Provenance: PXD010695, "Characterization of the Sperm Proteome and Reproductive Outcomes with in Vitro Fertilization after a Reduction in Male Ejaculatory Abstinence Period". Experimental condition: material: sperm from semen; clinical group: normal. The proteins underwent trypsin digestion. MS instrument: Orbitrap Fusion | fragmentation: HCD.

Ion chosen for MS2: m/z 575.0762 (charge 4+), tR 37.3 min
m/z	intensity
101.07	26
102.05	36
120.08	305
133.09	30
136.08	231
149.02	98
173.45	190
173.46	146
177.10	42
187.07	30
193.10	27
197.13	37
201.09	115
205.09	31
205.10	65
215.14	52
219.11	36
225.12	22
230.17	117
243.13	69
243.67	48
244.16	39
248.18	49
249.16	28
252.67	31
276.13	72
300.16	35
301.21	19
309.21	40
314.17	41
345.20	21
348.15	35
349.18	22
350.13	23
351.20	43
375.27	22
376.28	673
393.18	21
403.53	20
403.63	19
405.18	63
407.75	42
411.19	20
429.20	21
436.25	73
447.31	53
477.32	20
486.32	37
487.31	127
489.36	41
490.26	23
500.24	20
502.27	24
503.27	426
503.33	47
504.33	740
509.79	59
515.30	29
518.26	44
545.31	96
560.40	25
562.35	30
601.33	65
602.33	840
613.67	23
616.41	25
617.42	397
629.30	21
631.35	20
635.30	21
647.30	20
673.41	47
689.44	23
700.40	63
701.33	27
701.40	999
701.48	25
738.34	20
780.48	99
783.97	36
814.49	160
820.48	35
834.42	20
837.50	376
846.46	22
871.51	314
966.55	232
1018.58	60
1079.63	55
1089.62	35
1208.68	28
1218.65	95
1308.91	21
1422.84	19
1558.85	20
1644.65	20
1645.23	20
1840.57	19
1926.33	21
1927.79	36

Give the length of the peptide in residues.
The peptide is 17 residues long.

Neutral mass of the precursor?
The expression (m/z − 1.00728) × 4 evaluates to 2296.276 Da.

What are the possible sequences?
* (tmt)-ASDVVLGFAELEGYLQK(tmt) - secure

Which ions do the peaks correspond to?
101.07 Q immonium | 102.05 E immonium | 120.08 F immonium | 136.08 Y immonium | 177.10 int GF-CO | 187.07 int EG | 201.09 int AE | 205.10 int GF | 215.14 int EL-CO | 219.11 int FA | 225.12 int EL-H2O | 230.17 cleaved tag | 243.13 int EL | 244.16 y2-NH3++ | 252.67 y2++ | 276.13 int GFA | 300.16 int LEG | 301.21 b1 | 309.21 y3++ | 314.17 int DVV | 348.15 int FAE | 350.13 int EGY | 376.28 y1 | 405.18 int GFAE | 429.20 int ELEG | 486.32 y2-H2O | 487.31 y2-NH3 | 503.27 b3 | 504.33 y2 | 602.33 b4 | 617.42 y3 | 631.35 y9-H2O++ | 673.41 a5 | 701.40 b5 | 780.48 y4 | 814.49 b6 | 820.48 y5-NH3 | 837.50 y5 | 871.51 b7 | 966.55 y6 | 1018.58 b8 | 1079.63 y7 | 1089.62 b9 | 1208.68 y8 | 1218.65 b10

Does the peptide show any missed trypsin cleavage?
None were missed.